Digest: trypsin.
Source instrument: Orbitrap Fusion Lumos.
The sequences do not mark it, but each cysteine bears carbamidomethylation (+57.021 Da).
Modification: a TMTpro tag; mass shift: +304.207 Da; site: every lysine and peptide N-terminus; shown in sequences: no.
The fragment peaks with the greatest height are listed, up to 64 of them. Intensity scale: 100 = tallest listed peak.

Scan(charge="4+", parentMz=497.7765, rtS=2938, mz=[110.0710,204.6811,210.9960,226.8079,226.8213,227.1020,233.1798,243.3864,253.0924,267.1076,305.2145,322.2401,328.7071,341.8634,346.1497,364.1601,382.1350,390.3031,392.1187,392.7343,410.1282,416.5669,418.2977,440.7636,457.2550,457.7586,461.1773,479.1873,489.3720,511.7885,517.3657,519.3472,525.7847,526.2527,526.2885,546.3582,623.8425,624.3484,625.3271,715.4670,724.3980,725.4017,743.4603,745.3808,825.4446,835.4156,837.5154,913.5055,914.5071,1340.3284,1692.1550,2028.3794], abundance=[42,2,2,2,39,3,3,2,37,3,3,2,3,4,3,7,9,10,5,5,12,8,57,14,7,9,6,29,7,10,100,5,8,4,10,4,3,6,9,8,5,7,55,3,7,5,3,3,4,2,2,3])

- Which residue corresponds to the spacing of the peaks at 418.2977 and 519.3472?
  Delta = 101.0495; match: threonine (T) (residue mass 101.0477).

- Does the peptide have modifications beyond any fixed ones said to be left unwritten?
  Negative.

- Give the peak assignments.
  - 625.3271: y5
- 724.3980: y6 +V
- 825.4446: y7 +T
- 418.2977: b1 +I
- 519.3472: b2 +T
- 328.7071: b3²⁺ +H
- 392.7343: b5²⁺ +AG
- 913.5055: b6 +E
- 457.2550: b6²⁺
- 525.7847: b7²⁺ +H
- 623.8425: b9-H2O²⁺
- 390.3031: a1
- 110.0710: imm. H
- 305.2145: intact tag
- 526.2885: b7²⁺ isotope

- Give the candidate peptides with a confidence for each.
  {"ITHAGEHITVVTYSR": 0.99}

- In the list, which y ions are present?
  y5, y6 and y7.

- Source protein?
  3-methyl-2-oxobutanoate dehydrogenase (2-methylpropanoyl-transferring) (Bd0974, Q6MP89), residues 220 to 234.

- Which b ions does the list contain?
  b1, b2, b3, b5, b6 and b7.

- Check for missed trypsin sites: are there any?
  None.